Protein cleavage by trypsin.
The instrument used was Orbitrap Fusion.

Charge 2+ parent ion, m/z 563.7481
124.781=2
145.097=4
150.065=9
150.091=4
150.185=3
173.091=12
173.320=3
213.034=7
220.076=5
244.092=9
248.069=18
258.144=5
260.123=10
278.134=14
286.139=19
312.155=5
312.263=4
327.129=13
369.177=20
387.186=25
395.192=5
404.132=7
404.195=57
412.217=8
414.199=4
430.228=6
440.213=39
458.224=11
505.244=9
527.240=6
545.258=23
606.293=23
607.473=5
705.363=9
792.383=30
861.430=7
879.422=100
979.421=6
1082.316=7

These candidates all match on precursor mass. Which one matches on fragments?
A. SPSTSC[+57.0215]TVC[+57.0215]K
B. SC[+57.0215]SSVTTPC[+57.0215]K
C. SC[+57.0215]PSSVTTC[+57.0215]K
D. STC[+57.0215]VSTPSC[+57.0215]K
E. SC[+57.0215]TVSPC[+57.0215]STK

Selected: B, SC[+57.0215]SSVTTPC[+57.0215]K.

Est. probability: 99%
Marked peaks: 220.076: a2; 248.069: b2; 404.195: y3; 440.213: y8++; 505.244: y4; 606.293: y5; 705.363: y6; 792.383: y7; 879.422: y8